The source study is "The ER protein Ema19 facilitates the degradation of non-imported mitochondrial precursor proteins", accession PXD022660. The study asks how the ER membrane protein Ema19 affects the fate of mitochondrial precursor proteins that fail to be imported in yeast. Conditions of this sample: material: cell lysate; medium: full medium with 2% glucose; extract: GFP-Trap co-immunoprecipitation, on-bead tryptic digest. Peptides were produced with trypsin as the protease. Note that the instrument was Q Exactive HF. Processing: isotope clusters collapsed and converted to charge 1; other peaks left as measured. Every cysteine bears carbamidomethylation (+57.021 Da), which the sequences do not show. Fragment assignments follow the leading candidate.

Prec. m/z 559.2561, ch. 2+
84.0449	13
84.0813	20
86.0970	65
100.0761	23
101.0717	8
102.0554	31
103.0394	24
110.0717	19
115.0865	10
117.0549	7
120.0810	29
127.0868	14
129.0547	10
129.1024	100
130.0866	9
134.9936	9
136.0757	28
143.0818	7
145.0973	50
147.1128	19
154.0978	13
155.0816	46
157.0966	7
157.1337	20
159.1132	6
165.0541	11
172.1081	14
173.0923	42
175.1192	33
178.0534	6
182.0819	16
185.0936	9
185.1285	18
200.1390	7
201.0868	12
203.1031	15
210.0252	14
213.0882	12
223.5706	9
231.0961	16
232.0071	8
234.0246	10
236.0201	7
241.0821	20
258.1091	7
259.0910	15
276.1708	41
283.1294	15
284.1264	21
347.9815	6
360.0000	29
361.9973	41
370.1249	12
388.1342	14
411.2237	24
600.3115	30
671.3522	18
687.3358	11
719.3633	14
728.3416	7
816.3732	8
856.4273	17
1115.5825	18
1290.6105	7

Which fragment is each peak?
84.0449: Imm-E-H2O
84.0813: Imm-K-NH3
102.0554: Imm-E
120.0810: Imm-F
136.0757: Imm-Y
145.0973: a2
155.0816: b2-H2O
173.0923: b2
182.0819: y1
283.1294: y2
284.1264: b3-H2O
370.1249: int EEE-H2O
388.1342: int EEE
411.2237: y3
687.3358: y5
816.3732: y6

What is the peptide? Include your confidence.
* ATEEEFKTY: firm

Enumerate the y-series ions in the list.
y1, y2, y3, y5 and y6.

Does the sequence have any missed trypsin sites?
1 skipped, after K7.

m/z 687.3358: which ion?
What appears at m/z 687.3358 is y5, namely the last 5 residues (EFKTY), charge 1+.

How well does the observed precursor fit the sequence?
+0.1 ppm, based on a calculated m/z of 559.2560.